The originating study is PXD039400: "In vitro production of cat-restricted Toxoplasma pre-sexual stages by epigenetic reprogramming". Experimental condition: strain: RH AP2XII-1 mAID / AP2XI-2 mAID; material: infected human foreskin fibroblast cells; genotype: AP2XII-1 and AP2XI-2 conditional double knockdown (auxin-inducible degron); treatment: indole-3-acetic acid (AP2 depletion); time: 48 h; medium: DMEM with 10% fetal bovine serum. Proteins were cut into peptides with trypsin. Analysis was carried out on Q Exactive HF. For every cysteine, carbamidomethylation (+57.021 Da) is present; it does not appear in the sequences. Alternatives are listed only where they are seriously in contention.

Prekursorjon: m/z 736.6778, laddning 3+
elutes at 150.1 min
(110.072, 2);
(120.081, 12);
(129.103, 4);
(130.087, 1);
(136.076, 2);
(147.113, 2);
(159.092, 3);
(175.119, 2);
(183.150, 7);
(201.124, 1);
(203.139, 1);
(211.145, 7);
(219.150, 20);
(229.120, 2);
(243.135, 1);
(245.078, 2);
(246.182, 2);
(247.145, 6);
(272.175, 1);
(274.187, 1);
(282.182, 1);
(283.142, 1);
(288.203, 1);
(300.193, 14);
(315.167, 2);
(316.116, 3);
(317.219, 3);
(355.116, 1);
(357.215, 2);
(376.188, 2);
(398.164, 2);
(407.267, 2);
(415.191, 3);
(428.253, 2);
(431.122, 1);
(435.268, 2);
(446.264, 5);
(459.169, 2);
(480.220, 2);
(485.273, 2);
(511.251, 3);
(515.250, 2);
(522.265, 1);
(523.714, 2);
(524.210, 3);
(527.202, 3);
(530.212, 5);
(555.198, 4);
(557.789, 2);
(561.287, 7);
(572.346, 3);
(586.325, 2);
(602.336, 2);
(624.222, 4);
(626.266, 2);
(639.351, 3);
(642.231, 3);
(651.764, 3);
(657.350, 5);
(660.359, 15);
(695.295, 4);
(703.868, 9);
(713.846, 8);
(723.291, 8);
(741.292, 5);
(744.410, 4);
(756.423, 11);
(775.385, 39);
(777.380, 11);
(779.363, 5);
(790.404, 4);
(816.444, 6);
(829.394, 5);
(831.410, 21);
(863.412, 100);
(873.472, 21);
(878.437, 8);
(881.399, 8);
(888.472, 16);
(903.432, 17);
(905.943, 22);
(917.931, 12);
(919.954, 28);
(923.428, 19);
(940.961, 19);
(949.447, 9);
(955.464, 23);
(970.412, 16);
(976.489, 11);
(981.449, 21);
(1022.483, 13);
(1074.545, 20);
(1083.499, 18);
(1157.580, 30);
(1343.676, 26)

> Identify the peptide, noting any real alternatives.
FVEACGHSVM(+15.99)WLDVDEAVK, probability 0.99

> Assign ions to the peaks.
110.072 = immonium H, 120.081 = immonium F, 129.103 = y1-18, 130.087 = y1-17, 147.113 = y1, 159.092 = immonium W, 219.150 = a2, 246.182 = y2, 247.145 = b2, 300.193 = y3-17, 316.116 = DEA internal, 317.219 = y3, 376.188 = b3, 428.253 = y4-18, 446.264 = y4, 561.287 = y5, 660.359 = y6, 775.385 = y7, 881.399 = y15(2+), 888.472 = y8, 949.447 = y17-64(2+), 981.449 = y17(2+), 1074.545 = y9, 1157.580 = y10-64
Looks chimeric with: KLDGATAVALEAHEM(+15.99)GDLAPLA, 3+, precursor 737.05. Ions: 203.139 = y2, 357.215 = b3, 485.273 = b5, 586.325 = b6, 756.423 = b8